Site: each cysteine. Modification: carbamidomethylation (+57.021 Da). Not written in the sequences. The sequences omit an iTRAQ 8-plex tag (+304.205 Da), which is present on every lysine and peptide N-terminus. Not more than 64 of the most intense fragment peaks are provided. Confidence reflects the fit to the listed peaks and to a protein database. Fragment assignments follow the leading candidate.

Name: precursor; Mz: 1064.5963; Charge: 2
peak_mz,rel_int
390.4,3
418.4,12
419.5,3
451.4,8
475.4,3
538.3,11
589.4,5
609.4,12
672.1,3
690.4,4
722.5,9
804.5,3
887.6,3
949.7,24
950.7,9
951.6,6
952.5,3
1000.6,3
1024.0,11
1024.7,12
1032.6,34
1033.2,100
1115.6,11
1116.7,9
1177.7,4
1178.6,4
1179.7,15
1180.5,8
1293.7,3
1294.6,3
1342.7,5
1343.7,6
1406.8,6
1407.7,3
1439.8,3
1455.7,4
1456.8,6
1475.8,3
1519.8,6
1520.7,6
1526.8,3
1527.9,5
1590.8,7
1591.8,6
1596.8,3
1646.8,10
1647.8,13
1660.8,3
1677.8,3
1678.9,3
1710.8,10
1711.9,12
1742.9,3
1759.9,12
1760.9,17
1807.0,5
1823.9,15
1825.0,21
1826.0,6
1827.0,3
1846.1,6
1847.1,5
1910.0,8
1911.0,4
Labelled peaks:
y1: 451.4
y2: 538.3
y3: 609.4
y4: 722.5
y6: 949.7
y8: 1177.7
y14: 1710.8
b1: 418.4
b2: 475.4
b3: 589.4
b4: 690.4
b6: 804.5
b9: 1179.7
b10: 1293.7
b11: 1406.8
b12: 1519.8
b13: 1590.8
b14: 1677.8
b14-NH3: 1660.8
a1: 390.4
b1+i: 419.5
y6+i: 950.7
b9+i: 1180.5
b11+i: 1407.7
b12+i: 1520.7
b13+i: 1591.8
b14+i: 1678.9
y14+i: 1711.9
Top hit: IGNTGGM[+15.9949]LDNILASK
Estimated probability: 0.99
Elemental formula: C77[13C]14H158N24[15N]2O29S
Calculated mass: 2127.1819 Da
Precursor error: -1.8 ppm
Cleavages seen: 12 of 14
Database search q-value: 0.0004
Neutral mass: 2127.178 Da
Stretches of unproven order: L8-D9

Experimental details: In terms of species, the sample is from Rattus rattus. Conditions of this sample: material: INS-1E insulinoma cells; strain: INS-1E. Enzymatic digestion was performed using trypsin. The spectra come from LTQ Orbitrap Velos, and fragmentation was by CID. The fragment scans are low resolution (about ±0.5 m/z).